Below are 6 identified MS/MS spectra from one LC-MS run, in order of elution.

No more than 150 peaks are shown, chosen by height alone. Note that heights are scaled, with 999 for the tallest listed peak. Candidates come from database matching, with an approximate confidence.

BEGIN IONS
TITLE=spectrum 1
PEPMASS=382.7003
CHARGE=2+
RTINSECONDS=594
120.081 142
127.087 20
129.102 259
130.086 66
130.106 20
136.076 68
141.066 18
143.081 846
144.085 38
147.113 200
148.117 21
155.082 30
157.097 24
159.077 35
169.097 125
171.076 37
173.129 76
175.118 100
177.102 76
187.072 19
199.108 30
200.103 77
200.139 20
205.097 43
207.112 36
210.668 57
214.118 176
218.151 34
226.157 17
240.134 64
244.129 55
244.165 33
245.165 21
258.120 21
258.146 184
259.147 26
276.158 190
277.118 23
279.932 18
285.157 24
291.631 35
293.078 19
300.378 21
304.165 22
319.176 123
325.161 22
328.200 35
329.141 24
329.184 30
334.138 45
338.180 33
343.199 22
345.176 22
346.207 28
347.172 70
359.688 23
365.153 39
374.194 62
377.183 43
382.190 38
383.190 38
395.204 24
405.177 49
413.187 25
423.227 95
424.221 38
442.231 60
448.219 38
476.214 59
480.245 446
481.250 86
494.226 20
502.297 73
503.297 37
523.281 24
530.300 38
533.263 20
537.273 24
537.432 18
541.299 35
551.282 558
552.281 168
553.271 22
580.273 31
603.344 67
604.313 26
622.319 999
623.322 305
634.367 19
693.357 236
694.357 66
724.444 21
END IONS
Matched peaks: 120.08: imm. F | 129.10: y1-H2O | 130.09: y1-NH3 | 130.11: y1-H2O iso1 | 143.08: b2 | 144.09: b2 iso1 | 147.11: y1 | 148.12: y1 iso1 | 177.10: internal-GF-CO | 200.10: internal-AAG | 205.10: internal-GF | 214.12: b3 | 258.15: y2-H2O | 259.15: y2-H2O iso1 | 276.16: y2 | 277.12: internal-FE | 285.16: b4 | 334.14: internal-GFE | 338.18: y7-H2O(2+) | 347.17: internal-AAGF | 405.18: internal-AGFE | 423.23: y3 | 480.25: y4 | 481.25: y4 iso1 | 551.28: y5 | 552.28: y5 iso1 | 604.31: y6-H2O | 622.32: y6 | 623.32: y6 iso1 | 693.36: y7 | 694.36: y7 iso1
Proposed sequence: AAAAGFEK
Confidence: very strong
Mass error: -0.5 ppm; Cleavages seen: 7 of 7; Protein: Photosystem II CP43 reaction center protein (psbC, P56778); Measured neutral mass: 763.386 Da

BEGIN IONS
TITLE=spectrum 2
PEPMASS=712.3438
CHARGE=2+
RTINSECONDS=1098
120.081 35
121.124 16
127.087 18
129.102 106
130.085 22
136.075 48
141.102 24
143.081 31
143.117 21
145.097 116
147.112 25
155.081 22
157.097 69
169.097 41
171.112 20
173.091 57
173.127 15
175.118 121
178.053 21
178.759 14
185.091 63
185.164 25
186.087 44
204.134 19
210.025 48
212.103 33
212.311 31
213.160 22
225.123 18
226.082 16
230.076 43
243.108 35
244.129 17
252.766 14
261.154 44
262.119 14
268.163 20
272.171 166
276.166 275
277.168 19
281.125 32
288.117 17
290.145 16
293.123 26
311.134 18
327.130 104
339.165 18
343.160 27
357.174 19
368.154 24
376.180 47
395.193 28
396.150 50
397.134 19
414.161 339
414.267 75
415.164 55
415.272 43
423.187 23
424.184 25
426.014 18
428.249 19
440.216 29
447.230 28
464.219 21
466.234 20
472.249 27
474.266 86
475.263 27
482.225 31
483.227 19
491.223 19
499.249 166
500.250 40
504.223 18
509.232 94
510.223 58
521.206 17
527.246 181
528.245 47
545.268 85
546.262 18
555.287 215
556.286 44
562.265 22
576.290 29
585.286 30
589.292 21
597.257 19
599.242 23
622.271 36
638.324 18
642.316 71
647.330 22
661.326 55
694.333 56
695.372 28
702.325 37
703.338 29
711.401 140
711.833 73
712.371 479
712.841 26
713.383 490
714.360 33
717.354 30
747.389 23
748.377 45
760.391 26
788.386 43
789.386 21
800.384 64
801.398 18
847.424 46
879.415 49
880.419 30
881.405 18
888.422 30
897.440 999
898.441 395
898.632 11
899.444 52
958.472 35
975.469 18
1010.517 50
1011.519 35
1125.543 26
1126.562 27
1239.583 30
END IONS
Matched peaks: 127.09: internal-PG-CO | 141.10: internal-PA-CO | 155.08: internal-PG | 157.10: a2 | 169.10: internal-PA | 175.12: y1 | 185.09: b2 | 212.10: internal-PN | 230.08: internal-ND | 276.17: y2 | 277.17: y2 iso1 | 281.13: b3-H2O | 327.13: internal-PND | 343.16: internal-NDL | 357.17: y7(2+) | 396.15: b4-H2O | 397.13: b4-NH3 | 414.16: b4 | 415.16: b4 iso1 | 440.22: y9-H2O(2+) | 499.25: a5 | 500.25: a5 iso1 | 509.23: b5-H2O | 510.22: b5-NH3 | 527.25: b5 | 528.25: b5 iso1 | 545.27: y5 | 703.34: prec-H2O(2+) | 800.38: y8 | 879.42: b9 | 880.42: b9 iso1 | 897.44: y9 | 898.44: y9 iso1 | 899.44: y9 iso2 | 958.47: b10-H2O | 1010.52: y10 | 1011.52: y10 iso1 | 1125.54: y11 | 1239.58: y12
Proposed sequence: SPNDLPSPAPGDTR
Confidence: very strong
Mass error: -0.6 ppm; Cleavages seen: 9 of 13; Measured neutral mass: 1422.673 Da

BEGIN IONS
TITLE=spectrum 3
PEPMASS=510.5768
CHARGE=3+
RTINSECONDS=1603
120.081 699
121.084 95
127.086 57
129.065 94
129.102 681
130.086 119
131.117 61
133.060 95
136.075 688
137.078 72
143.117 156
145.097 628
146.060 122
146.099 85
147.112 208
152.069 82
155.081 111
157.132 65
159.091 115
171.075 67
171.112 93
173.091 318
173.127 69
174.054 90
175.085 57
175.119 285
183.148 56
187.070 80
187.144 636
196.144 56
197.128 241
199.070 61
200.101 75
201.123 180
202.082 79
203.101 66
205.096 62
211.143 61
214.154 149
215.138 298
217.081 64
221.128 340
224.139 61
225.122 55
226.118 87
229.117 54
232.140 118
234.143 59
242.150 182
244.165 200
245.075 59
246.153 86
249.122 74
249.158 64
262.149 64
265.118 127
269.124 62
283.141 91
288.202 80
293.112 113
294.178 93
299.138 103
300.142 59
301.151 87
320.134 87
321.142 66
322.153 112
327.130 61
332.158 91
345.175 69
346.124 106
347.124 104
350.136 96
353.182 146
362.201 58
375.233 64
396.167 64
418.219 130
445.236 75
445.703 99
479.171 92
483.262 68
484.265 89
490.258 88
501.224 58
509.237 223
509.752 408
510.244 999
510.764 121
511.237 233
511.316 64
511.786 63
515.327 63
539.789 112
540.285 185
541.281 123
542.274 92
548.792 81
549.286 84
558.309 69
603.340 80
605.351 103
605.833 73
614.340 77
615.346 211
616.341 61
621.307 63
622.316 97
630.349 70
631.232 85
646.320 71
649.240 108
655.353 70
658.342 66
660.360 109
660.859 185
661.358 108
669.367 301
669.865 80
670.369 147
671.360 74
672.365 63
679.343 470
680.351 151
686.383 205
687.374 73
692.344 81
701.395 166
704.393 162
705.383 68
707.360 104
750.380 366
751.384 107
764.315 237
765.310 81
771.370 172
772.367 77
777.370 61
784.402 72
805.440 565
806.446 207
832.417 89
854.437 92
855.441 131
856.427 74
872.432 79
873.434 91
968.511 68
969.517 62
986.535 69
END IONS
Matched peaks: 129.10: y1-H2O | 130.09: y1-NH3 | 136.08: imm. Y | 137.08: imm. Y iso1 | 147.11: y1 | 173.09: y3-NH3(2+) | 234.14: y2 | 265.12: a2 | 293.11: b2 | 345.18: y3-NH3 | 350.14: b3 | 362.20: y3 | 445.24: y4-CH4SO | 479.17: b4 | 615.35: y6-CH4SO | 622.32: y5 | 649.24: b6-H2O | 679.34: y6 | 680.35: y6 iso1 | 686.38: y7-CH4SO | 750.38: y7 | 751.38: y7 iso1
Proposed sequence: YEGESTLAGLM[Oxidation]QSK
Confidence: very strong
Mass error: +0.4 ppm; Cleavages seen: 9 of 13; Measured neutral mass: 1528.709 Da

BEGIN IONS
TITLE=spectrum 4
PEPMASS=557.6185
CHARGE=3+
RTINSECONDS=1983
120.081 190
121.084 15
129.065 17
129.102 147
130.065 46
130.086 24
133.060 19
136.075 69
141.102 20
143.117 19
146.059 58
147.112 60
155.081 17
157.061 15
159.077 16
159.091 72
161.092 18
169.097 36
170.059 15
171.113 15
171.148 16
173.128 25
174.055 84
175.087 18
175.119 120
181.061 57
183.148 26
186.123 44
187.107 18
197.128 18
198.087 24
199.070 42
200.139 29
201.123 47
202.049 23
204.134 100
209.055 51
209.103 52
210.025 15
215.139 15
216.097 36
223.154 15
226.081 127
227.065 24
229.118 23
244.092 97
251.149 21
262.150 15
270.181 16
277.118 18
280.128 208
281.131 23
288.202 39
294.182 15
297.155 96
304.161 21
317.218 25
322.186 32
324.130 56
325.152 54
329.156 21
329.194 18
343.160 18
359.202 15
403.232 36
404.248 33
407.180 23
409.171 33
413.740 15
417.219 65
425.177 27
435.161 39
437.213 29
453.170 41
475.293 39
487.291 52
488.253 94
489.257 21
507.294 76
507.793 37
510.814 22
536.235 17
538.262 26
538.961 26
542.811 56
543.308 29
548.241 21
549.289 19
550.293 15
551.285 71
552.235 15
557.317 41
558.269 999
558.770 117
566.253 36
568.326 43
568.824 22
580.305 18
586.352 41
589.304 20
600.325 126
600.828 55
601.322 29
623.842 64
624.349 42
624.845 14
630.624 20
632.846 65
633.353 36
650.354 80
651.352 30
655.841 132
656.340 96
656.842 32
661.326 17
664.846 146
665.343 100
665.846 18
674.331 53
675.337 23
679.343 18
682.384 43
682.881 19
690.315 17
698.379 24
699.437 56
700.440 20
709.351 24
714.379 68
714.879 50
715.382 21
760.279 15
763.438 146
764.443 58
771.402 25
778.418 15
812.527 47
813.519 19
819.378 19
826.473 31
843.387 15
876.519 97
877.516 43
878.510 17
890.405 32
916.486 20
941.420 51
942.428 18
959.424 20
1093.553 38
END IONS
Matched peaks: 129.10: y1-H2O | 130.09: y1-NH3 | 147.11: y1 | 186.12: y2-H2O | 187.11: y2-NH3 | 204.13: y2 | 216.10: a2 | 226.08: b2-H2O | 227.07: b2-NH3 | 244.09: b2 | 317.22: y3 | 322.19: internal-AHI | 324.13: internal-DAH | 325.15: b3-H2O | 343.16: b3 | 404.25: y4 | 437.21: internal-DAHI | 453.17: internal-EDAH | 475.29: y9-CH4SO(2+) | 507.29: y9(2+) | 507.79: y9(2+) iso1 | 510.81: y10-CH4SO(2+) | 542.81: y10(2+) | 543.31: y10(2+) iso1 | 551.29: y5 | 568.33: y11-CH4SO(2+) | 568.82: y11-CH4SO(2+) iso1 | 586.35: y6-CH4SO | 600.33: y11(2+) | 600.83: y11(2+) iso1 | 632.85: y12-CH4SO(2+) | 633.35: y12-CH4SO(2+) iso1 | 650.35: y6 | 651.35: y6 iso1 | 655.84: y12-H2O(2+) | 656.34: y12-H2O(2+) iso1 | 656.84: y12-H2O(2+) iso2 | 664.85: y12(2+) | 665.34: y12(2+) iso1 | 665.85: y12(2+) iso2 | 682.38: y13-CH4SO(2+) | 682.88: y13-CH4SO(2+) iso1 | 699.44: y7-CH4SO | 700.44: y7-CH4SO iso1 | 714.38: y13(2+) | 714.88: y13(2+) iso1 | 715.38: y13(2+) iso2 | 763.44: y7 | 764.44: y7 iso1 | 771.40: y14(2+) | 812.53: y8-CH4SO | 876.52: y8 | 877.52: y8 iso1 | 890.41: b8-H2O
Proposed sequence: ENVEDAHILVM[Oxidation]SLGK
Confidence: very strong
Mass error: -0.5 ppm; Cleavages seen: 14 of 14; Measured neutral mass: 1669.834 Da

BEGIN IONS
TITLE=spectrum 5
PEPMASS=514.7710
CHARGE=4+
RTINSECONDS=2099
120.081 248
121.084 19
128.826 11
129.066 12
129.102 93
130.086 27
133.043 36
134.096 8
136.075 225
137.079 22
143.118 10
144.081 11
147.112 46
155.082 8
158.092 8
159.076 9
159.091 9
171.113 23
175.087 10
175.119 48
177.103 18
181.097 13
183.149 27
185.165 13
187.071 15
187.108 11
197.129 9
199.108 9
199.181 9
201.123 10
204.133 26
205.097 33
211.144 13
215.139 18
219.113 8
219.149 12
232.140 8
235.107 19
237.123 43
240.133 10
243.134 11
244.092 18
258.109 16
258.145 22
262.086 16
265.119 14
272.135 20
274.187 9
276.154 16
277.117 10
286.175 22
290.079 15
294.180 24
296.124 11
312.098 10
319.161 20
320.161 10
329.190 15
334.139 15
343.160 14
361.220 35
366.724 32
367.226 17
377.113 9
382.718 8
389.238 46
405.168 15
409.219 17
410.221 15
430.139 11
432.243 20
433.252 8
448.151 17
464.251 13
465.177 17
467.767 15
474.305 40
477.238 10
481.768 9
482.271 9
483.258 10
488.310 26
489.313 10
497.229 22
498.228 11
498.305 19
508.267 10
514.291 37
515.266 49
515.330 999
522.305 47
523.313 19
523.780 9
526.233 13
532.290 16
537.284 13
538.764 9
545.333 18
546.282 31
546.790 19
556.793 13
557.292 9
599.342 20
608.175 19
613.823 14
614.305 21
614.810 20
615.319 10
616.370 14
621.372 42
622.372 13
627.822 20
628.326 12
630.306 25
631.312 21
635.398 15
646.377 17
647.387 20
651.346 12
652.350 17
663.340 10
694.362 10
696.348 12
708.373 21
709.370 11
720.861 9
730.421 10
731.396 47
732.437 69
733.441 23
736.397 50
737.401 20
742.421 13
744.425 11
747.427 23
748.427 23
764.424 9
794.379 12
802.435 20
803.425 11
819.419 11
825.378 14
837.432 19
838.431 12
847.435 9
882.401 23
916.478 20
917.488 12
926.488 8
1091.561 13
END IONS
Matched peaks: 120.08: imm. F | 121.08: imm. F iso1 | 129.10: y1-H2O | 130.09: y1-NH3 | 136.08: imm. Y | 137.08: imm. Y iso1 | 147.11: y1 | 258.11: internal-ADA | 258.15: y2-H2O | 276.15: y2 | 334.14: internal-DAF | 343.16: internal-DQV | 389.24: y3 | 481.77: b9(2+) | 482.27: b9(2+) iso1 | 483.26: y8(2+) | 488.31: y4 | 489.31: y4 iso1 | 537.28: b10-H2O(2+) | 538.76: y9-H2O(2+) | 546.28: b10(2+) | 599.34: y5-NH3 | 616.37: y5 | 627.82: b11(2+) | 628.33: b11(2+) iso1 | 663.34: b12(2+) | 720.86: b13(2+) | 731.40: y6 | 744.43: b7 | 802.44: y7 | 1091.56: b10
Proposed sequence: KLTSKADAFEYADQVLEK
Confidence: very strong
Mass error: +1.2 ppm; Cleavages seen: 10 of 17; Protein: UPF0603 protein At1g54780, chloroplastic (At1g54780, Q9ZVL6); Measured neutral mass: 2055.055 Da

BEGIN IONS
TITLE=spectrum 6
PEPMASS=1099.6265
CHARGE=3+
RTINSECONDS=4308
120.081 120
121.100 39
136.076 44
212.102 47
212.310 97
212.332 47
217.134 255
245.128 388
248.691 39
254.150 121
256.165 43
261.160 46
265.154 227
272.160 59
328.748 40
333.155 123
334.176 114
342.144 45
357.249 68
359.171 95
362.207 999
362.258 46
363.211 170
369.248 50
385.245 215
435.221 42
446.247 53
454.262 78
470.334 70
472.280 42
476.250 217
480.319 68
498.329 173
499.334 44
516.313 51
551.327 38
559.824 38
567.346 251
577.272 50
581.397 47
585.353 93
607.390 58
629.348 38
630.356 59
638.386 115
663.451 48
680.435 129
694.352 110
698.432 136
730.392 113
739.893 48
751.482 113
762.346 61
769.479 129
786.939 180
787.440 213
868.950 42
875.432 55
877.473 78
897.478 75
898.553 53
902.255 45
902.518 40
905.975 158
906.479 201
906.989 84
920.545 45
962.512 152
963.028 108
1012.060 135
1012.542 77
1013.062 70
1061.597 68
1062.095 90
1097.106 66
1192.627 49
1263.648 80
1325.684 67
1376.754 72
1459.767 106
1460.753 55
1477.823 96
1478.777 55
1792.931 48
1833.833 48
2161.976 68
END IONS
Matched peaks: 120.08: imm. F | 136.08: imm. Y | 212.10: internal-NP | 217.13: internal-PF-CO | 245.13: internal-PF | 254.15: b3-H2O | 256.17: internal-ALA | 261.16: internal-LF | 265.15: y2 | 272.16: b3 | 333.16: internal-FAN | 334.18: internal-IYG | 357.25: a4 | 359.17: internal-NPF | 362.21: y3 | 363.21: y3 iso1 | 369.25: internal-GLVV | 385.25: b4 | 435.22: internal-TIYG | 470.33: a5 | 476.25: y4 | 480.32: b5-H2O | 498.33: b5 | 499.33: b5 iso1 | 567.35: b6-H2O | 585.35: b6 | 680.44: b7-H2O | 694.35: y6 | 698.43: b7 | 751.48: b8-H2O | 769.48: b8 | 898.55: b9-H2O | 1192.63: b11 | 1263.65: b12 | 1376.75: b13 | 1459.77: b14-H2O | 1792.93: b17-H2O
Proposed sequence: GTLLLSLAFM[Oxidation]EALTIYGLVVALALLFANPFV
Confidence: strong
Mass error: +0.9 ppm; Cleavages seen: 13 of 30; Protein: ATP synthase subunit c, chloroplastic (atpH, P56760); Measured neutral mass: 3295.858 Da

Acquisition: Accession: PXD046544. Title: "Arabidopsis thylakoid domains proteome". organism=Arabidopsis thaliana. Sample details: strain: Col-0; genotype: wild type; material: thylakoid grana fraction. Digestion enzyme: trypsin. For these measurements the instrument was Q Exactive and fragmentation was done by HCD.